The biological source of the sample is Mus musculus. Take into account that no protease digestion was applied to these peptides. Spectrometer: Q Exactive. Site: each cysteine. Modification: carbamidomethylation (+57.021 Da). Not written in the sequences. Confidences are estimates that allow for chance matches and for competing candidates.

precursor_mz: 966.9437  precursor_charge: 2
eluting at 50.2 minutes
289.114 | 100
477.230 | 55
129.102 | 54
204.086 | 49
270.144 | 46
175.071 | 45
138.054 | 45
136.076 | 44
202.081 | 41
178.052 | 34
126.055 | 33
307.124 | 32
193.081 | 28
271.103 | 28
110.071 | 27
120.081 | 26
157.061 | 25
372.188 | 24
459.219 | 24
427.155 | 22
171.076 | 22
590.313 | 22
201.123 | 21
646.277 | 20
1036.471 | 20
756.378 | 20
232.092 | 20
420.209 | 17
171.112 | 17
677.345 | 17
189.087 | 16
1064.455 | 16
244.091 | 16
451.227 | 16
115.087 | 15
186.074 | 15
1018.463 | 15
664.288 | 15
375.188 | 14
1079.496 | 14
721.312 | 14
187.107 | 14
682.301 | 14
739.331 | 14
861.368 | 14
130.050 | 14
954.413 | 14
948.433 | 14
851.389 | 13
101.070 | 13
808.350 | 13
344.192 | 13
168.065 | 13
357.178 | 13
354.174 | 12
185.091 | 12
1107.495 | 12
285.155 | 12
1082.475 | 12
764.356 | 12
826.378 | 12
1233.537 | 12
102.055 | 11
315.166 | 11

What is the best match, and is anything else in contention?
STVSSGYGSAGGASSSLGLGGSS - 99%

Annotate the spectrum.
193.081 (y2), 307.124 (y4), 420.209 (y5), 477.230 (y6), 590.313 (y7), 677.345 (y8), 189.087 (b2), 375.188 (b4), 682.301 (b7), 739.331 (b8), 954.413 (b11), 1082.475 (b13), 175.071 (y2-H2O), 232.092 (y3-H2O), 289.114 (y4-H2O), 459.219 (y6-H2O), 171.076 (b2-H2O), 270.144 (b3-H2O), 357.178 (b4-H2O), 664.288 (b7-H2O), 721.312 (b8-H2O), 808.350 (b9-H2O), 1064.455 (b13-H2O), 171.112 (int(LG)), 187.107 (int(VS)), 201.123 (int(TV)), 202.081 (int(GGS)), 285.155 (int(GLGG)), 315.166 (int(LGGS)), 136.076 (imm Y)

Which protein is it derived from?
Keratin, type II cytoskeletal 6B (Krt6b, Q9Z331), residues 488 to 510.